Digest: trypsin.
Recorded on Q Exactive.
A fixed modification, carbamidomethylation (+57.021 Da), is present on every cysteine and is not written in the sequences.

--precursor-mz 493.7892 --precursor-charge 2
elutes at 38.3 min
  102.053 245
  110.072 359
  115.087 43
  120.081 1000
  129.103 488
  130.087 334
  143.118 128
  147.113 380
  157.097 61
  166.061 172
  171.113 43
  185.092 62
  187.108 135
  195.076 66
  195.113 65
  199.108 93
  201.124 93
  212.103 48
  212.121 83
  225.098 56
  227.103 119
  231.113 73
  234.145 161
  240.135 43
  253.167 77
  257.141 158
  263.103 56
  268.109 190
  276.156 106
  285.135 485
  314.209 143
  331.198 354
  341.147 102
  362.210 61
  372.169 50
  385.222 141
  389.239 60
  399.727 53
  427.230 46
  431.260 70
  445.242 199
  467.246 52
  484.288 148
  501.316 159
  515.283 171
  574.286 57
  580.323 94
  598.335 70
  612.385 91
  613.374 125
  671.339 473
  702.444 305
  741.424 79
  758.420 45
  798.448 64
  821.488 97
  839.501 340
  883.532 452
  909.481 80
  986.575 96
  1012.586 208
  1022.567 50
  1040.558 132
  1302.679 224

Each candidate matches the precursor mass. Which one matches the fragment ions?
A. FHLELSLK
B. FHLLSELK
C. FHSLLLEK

Which one? C, FHSLLLEK. How many b and y ions does each candidate match? 4 for A, 6 for B and 8 for C.

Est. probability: 0.99
Ions assigned:
- 147.11: y1
- 276.16: y2
- 389.24: y3
- 702.44: y6
- 839.50: y7
- 285.14: b2
- 372.17: b3
- 598.34: b5
- 129.10: y1-H2O
- 130.09: y1-NH3
- 821.49: y7-H2O
- 467.25: b4-H2O
- 580.32: b5-H2O
- 257.14: a2
- 986.58: p
- 314.21: SLL internal
- 110.07: imm. H
- 120.08: imm. F
Further peaks fit a co-eluting peptide: IRDVKEGIEFDPENPSK, charge 4, m/z 494.01; its peaks: y2 234.15, y3 331.20, b3 385.22, y4 445.24, b4 484.29, y5 574.29, b5 612.39, y6 671.34, b6 741.42, b7 798.45, b11 1302.68